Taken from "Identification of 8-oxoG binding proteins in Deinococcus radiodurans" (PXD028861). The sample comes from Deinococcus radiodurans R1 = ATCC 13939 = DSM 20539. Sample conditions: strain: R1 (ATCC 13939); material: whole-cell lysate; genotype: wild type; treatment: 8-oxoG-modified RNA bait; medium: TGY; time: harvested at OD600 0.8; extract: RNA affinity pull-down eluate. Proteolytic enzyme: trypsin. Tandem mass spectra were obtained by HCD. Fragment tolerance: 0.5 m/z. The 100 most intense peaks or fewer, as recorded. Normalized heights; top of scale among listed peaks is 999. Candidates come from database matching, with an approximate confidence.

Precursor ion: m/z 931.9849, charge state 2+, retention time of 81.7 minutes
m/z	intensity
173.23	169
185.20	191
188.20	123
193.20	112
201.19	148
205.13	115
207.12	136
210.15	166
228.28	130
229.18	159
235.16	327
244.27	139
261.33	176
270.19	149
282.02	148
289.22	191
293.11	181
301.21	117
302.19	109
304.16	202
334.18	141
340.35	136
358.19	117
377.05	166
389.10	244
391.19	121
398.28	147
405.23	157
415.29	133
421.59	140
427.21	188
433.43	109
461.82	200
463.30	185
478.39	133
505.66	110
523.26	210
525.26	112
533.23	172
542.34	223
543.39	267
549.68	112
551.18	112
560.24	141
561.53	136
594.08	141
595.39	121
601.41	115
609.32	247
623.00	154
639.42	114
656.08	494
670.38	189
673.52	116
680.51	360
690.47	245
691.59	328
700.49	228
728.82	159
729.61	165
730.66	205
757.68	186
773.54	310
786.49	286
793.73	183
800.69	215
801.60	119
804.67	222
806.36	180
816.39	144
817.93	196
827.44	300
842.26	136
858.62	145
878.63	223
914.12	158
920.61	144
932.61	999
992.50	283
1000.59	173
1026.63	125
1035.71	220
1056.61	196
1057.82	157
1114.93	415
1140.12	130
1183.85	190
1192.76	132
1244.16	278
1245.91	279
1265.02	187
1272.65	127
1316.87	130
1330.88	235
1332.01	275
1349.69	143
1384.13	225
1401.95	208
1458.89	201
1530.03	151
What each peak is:
ion	m/z
y2 +ER	304.16
y5 +LAL	601.41
y6 +Q	729.61
y7 +A	800.69
y9 +SI	1000.59
y10 +G	1057.82
y11 +G	1114.93
y13 +SE	1330.88
y14 +A	1401.95
y15 +G	1458.89
y16 +A	1530.03
b2 +AY	235.16
b3 +V	334.18
b4 +A	405.23
a2	207.12
b9 or y17-H2O++	806.36
y7 isotope	801.60
Peptide: AYVAGASEGGSIAQLALER [firm, 99%]
Calculated monoisotopic mass: 1861.9534 Da
Error: +1.0 ppm
Share of listed intensity explained: 17%
Bond coverage: 12 of 18
Protein: Uncharacterized protein (DR_A0150, Q9RZ03)
Observed mass: 1861.955 Da
Order taken from the database: A1-Y2, S7-E8, S11-I12, L15-L17, E18-R19